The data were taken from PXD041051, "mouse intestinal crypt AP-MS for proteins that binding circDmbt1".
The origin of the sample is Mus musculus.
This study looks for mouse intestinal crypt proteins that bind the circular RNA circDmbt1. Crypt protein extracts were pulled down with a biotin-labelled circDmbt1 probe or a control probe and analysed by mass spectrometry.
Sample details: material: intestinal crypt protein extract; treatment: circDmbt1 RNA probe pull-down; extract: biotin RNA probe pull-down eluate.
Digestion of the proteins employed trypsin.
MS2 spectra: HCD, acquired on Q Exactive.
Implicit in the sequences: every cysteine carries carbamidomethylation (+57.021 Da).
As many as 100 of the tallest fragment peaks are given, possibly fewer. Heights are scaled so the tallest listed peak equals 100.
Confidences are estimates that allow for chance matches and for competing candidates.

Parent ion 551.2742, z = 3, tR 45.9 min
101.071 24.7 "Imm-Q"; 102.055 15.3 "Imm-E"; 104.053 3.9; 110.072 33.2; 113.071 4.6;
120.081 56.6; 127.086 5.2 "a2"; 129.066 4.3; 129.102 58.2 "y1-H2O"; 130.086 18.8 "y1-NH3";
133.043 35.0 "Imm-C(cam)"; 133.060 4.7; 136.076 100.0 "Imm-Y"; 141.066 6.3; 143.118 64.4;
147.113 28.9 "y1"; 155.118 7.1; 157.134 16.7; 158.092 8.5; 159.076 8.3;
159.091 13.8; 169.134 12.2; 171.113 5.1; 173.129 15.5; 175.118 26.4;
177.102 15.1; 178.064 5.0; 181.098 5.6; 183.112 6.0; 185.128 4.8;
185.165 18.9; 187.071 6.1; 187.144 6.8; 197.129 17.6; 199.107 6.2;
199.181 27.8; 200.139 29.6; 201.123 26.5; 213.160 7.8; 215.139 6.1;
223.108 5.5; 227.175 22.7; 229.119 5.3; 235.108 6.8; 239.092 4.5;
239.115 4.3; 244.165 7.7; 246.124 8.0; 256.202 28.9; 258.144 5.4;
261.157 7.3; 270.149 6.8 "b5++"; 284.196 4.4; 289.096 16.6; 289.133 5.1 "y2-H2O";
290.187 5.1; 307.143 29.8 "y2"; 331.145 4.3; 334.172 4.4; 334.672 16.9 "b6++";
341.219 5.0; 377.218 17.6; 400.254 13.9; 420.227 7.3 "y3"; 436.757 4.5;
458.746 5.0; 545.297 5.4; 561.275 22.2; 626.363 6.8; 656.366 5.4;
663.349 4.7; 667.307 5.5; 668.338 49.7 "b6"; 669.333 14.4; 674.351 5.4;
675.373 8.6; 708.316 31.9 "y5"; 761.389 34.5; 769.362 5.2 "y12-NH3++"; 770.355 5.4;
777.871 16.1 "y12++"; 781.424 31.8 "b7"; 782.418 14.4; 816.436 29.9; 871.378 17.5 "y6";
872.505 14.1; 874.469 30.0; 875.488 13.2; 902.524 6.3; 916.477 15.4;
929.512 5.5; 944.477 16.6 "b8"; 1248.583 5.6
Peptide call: PGLRDEIYCQICK, probability 0.90
Molecular formula: C70H114N20O22S2
Calculated mass: 1650.7858 Da
Bond coverage: 8 of 12
Species: Mus musculus
Precursor neutral mass: 1650.801 Da
Residues the ladder does not order: G2-D5, C9-Q10